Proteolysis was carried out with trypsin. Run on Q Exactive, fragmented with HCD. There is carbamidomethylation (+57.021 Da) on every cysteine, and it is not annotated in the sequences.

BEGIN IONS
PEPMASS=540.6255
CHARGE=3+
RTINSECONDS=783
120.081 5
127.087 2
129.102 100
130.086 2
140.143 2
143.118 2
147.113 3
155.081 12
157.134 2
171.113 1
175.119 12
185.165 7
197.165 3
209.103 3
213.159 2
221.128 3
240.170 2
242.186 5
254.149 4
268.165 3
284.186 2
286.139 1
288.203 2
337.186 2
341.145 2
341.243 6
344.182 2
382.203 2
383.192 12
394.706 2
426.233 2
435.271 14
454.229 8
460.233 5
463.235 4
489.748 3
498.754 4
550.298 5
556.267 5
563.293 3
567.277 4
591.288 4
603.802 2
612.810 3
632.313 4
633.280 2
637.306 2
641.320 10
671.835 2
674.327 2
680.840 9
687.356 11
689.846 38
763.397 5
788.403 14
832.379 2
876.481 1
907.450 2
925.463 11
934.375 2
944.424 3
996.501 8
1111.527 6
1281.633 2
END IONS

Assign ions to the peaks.
175.119 -> y1 +R; 288.203 -> y2 +I; 435.271 -> y3 +F; 550.298 -> y4 +D; 687.356 -> y5 +H; 344.182 -> y5 2+; 788.403 -> y6 +T; 394.706 -> y6 2+; 925.463 -> y7 +H; 463.235 -> y7 2+; 996.501 -> y8 +A; 498.754 -> y8 2+; 1111.527 -> y9 +D; 556.267 -> y9 2+; 612.810 -> y10 2+ +I; 1281.633 -> y11 +G; 641.320 -> y11 2+; 689.846 -> y12 2+ +P; 460.233 -> y12 3+; 242.186 -> b2 +IK; 907.450 -> y7-H2O; 454.229 -> y7-H2O 2+; 489.748 -> y8-H2O 2+; 603.802 -> y10-H2O 2+; 632.313 -> y11-H2O 2+; 680.840 -> y12-H2O 2+; 127.087 -> int(PG-CO); 143.118 -> int(GI-CO); 155.081 -> int(PG); 171.113 -> int(GI); 209.103 -> int(AH); 268.165 -> int(PGI); 286.139 -> int(GID); 383.192 -> int(PGID); 591.288 -> int(PGIDAH); 120.081 -> imm(F)

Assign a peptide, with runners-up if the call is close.
IKPGIDAHTHDFIR
Est. probability: 0.99